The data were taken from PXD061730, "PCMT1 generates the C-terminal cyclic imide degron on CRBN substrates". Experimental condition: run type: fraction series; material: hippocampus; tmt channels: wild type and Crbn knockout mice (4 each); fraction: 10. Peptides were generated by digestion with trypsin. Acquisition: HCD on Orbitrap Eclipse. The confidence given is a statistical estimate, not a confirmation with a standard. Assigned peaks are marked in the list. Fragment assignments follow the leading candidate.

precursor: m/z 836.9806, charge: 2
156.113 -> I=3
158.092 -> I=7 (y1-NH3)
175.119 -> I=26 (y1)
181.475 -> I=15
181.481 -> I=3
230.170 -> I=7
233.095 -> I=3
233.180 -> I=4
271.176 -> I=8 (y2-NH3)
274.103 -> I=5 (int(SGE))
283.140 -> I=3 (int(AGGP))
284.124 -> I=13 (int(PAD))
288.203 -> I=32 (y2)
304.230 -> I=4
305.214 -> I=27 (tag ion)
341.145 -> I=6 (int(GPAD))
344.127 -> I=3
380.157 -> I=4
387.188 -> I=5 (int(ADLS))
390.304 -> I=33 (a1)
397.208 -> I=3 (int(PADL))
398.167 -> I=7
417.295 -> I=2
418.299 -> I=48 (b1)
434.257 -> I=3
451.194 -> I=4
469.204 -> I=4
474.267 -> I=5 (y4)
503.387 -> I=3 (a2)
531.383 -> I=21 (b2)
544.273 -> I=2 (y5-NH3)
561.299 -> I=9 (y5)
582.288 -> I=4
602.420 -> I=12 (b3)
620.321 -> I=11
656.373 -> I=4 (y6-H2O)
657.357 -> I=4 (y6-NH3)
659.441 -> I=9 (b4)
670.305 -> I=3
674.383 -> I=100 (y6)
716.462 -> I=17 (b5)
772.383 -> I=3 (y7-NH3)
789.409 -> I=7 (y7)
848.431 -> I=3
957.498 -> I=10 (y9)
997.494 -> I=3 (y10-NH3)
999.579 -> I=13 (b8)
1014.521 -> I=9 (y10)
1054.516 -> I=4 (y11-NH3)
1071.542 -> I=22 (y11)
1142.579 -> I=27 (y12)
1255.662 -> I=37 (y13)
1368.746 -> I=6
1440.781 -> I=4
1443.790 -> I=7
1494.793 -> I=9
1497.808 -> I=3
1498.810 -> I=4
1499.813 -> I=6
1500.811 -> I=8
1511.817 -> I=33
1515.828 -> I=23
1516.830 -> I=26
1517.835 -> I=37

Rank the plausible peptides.
(+304.21)-ILAGGPADLSGELR [99%]

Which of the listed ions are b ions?
b1, b2, b3, b4, b5 and b8.